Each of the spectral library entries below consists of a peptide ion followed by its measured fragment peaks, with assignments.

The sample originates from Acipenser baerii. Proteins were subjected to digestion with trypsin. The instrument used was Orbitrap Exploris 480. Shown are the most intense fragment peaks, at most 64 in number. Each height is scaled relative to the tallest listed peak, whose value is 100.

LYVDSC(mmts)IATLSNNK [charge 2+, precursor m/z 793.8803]
102.0529|2
129.1009|8 [y(1)-H2O]
136.0754|72 [Imm-Y]
147.1104|6 [y(1)]
155.0821|3
159.0888|7
187.1225|4
215.1085|6
226.1195|4
235.1441|11 [int. YV-CO]
239.1545|3
244.1288|2 [y(2)-NH3]
249.1596|100 [a(2)]
261.1563|7 [y(2)]
263.1386|5 [int. YV]
268.1655|3
277.1545|62 [b(2)]
284.1255|2 [int. VDS-H2O]
295.1397|2
302.1345|3 [int. VDS]
334.0692|5
350.1210|2 [int. SC(mmts)I]
352.0615|4 [int. DSC(mmts)]
358.1734|4 [y(3)-NH3]
378.1664|6 [int. YVD]
445.2043|5 [y(4)-NH3]
462.2308|35 [y(4)]
465.1440|6 [int. DSC(mmts)I]
575.3140|17 [y(5)]
619.2144|6
676.3621|29 [y(6)]
718.2963|3
732.3083|7
747.3999|44 [y(7)]
749.3908|11
860.4845|19 [y(8)]
1009.4790|17 [y(9)]
1096.5148|22 [y(10)]
1159.6041|15
1193.5308|7 [y(11)-H2O]
1211.5399|52 [y(11)]
1292.5980|7 [y(12)-H2O]
1310.6067|43 [y(12)]
Conf.: near certain

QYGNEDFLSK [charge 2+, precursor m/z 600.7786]
101.0748|37
104.0527|4
107.0494|5
110.0711|29
113.0711|5
116.0703|6
120.0806|38 [Imm-F]
127.0502|14
129.0996|80
130.0813|21
136.0756|59 [Imm-Y]
141.0658|6
147.1118|56 [y(1)]
153.3100|4
159.0915|12
172.0724|11 [int. GN]
175.1189|10
183.1124|6
202.0869|10
203.0919|10
216.1348|17 [y(2)-H2O]
219.1330|11
226.1212|6
234.1447|88 [y(2)]
242.1500|6
247.1075|100
264.1343|42 [a(2)]
275.0988|26 [b(2)-NH3]
292.1288|6 [b(2)]
296.1110|6
339.2032|4
347.2390|29
359.1181|6 [int. NED]
401.1462|20
414.2325|6
418.1780|6
446.1665|8 [b(4)-NH3]
485.3107|15
494.2971|34 [y(4)]
563.2161|7
575.2117|13 [b(5)-NH3]
609.3205|28 [y(5)]
689.2516|47 [b(6)-H2O]
695.4177|26
720.3587|13 [y(6)-H2O]
738.3728|24 [y(6)]
836.3182|41 [b(7)-H2O]
852.4137|14 [y(7)]
892.4099|18 [y(8)-NH3]
909.4317|77 [y(8)]
1182.5475|55
Conf.: near certain

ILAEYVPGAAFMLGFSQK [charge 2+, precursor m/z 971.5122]
136.0753|5 [Imm-Y]
157.1339|1 [int. LA-CO]
175.1181|2
185.1287|3 [int. LA]
199.1804|8 [a(2)]
201.0865|4 [int. AE]
227.1757|10 [b(2)]
233.1657|2
242.1506|1
245.1327|1 [int. ML]
261.1605|2
263.1393|3 [int. YV]
286.1414|3
293.1147|4 [int. EY]
298.2132|7 [b(3)]
314.1723|7 [int. LAE]
364.1503|13 [int. AEY]
376.2264|2
392.1874|3
399.2625|2 [a(4)]
413.2434|2
427.2557|6 [b(4)]
449.2382|3
463.2190|10 [int. AEYV]
477.2357|12 [int. LAEY]
545.2983|3
548.3092|4
562.3245|5 [a(5)]
566.2941|10 [y(5)]
576.3042|9
590.3201|6 [b(5)]
660.3587|3
679.3779|7 [y(6)]
688.3536|6
743.4080|6
810.4191|7 [y(7)]
842.4891|4
892.4378|5
913.5347|3
957.4851|6 [y(8)]
1028.5280|6 [y(9)]
1156.5955|4
1235.6379|5
1253.6346|100 [y(12)]
1253.6403|4
1262.8009|28
1262.8103|10
1352.7140|10 [y(13)]
1393.8704|3
1515.7843|4
1939.9908|30
Conf.: near certain

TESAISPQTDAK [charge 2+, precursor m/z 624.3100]
101.0701|6 [Imm-Q]
102.0522|2
110.0712|3
131.0816|3 [int. SA-CO]
140.0704|9
149.0444|2
159.0757|7 [int. SA]
168.0653|7
171.1050|2
173.1172|9
175.1187|2
183.1123|7
185.0957|11
199.0709|2
201.1236|7 [y(2)-NH3]
203.1025|68 [a(2)]
213.0877|2 [b(2)-H2O]
218.1493|8 [y(2)]
221.0839|4
226.1182|5 [int. PQ]
231.0974|58 [b(2)]
235.1200|2
239.0953|3
244.1650|2
254.1503|9 [int. SAI-H2O]
257.1967|11
270.1091|3 [int. ESA-H2O]
272.1610|4 [int. SAI]
282.1076|2
285.2278|2
288.1185|3 [int. ESA]
293.2192|4
295.1039|2
300.1174|21 [b(3)-H2O]
318.1293|16 [b(3)]
330.1720|3 [y(6)(2+)]
333.1775|4 [y(3)]
343.1832|5
353.1468|4
361.1759|2
371.1562|25 [b(4)-H2O]
389.1671|12 [b(4)]
434.2250|13 [y(4)]
442.1927|11 [int. PQTD]
454.6988|4
474.2529|3
484.2386|3 [b(5)-H2O]
529.2272|8
562.2829|6 [y(5)]
600.2592|4
604.2936|8
641.3237|6 [y(6)-H2O]
659.3358|76 [y(6)]
728.3594|9 [y(7)-H2O]
746.3682|100 [y(7)]
762.3687|5
859.4519|41 [y(8)]
877.3882|15
930.4883|23 [y(9)]
976.4637|7
999.5138|5 [y(10)-H2O]
1005.4394|8
1017.5214|83 [y(10)]
1047.4941|6
Conf.: near certain

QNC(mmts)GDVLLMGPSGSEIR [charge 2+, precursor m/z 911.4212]
101.0707|9 [a(1)]
104.0524|2 [Imm-M]
110.0711|4
122.0094|3
136.0759|4
141.1022|2
147.1128|4
159.0912|2
169.1107|5
175.1183|18 [y(1)]
181.0599|2
185.1288|4
198.0902|7
219.1501|4
226.1037|12
239.1545|6
243.1087|10 [b(2)]
247.1456|5
249.1606|5
264.0472|3 [int. NC(mmts)]
272.1072|3
274.1198|2
288.2014|8 [y(2)]
298.1414|3
322.0519|9 [int. C(mmts)GD]
375.0799|5 [b(3)-NH3]
425.2609|14
432.1157|8
547.1279|45 [b(5)-NH3]
564.1571|6 [b(5)]
646.2034|25 [b(6)-NH3]
716.3240|4
745.3832|28 [y(7)]
759.2791|12 [b(7)-NH3]
802.4051|100 [y(8)]
895.3917|23
933.4456|89 [y(9)]
1046.5305|81 [y(10)]
1060.5848|17
1089.5554|10
1159.6167|79 [y(11)]
1258.6846|22 [y(12)]
1330.6136|6
1430.7379|17 [y(14)]
1579.7316|16 [y(15)]
1803.8296|36
Conf.: near certain

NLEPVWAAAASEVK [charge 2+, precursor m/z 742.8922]
102.0547|14 [Imm-E]
110.0714|1
120.0803|3
130.0642|2
133.0858|1
147.1131|4 [y(1)]
155.1172|3
159.0914|8 [Imm-W]
169.1315|16 [int. PV-CO]
183.1125|7
197.1283|10 [int. PV]
200.1392|51 [a(2)]
211.1076|14 [b(2)-NH3]
219.1492|2
228.1342|50 [b(2)]
243.1359|2 [int. LE]
246.1795|4 [y(2)]
258.1352|3
271.1438|1
280.1512|2
281.1977|2
298.1391|11
329.1609|2 [int. WAA]
340.1492|7 [b(3)-NH3]
357.1763|30 [b(3)]
375.2222|2 [y(3)]
383.2080|5 [int. PVW]
454.2437|9 [int. PVWA]
458.2297|2 [y(9)-NH3(2+)]
462.2554|7 [y(4)]
512.2572|2
525.2817|7 [int. PVWAA]
533.2922|10 [y(5)]
596.3178|9 [int. PVWAAA]
600.2994|2
604.3292|13 [y(6)]
667.3575|9
671.3705|57
675.3671|22 [y(7)]
705.3201|3
714.4176|6
736.3826|2
746.4039|30 [y(8)]
825.4008|2
865.4200|6
883.4293|5
924.4655|2
931.4782|2
932.4833|45 [y(9)]
982.4987|4
1031.5503|9 [y(10)]
1110.5961|3 [y(11)-H2O]
1128.5992|10
1128.6049|100 [y(11)]
1239.6318|5 [y(12)-H2O]
1257.6482|13 [y(12)]
Conf.: near certain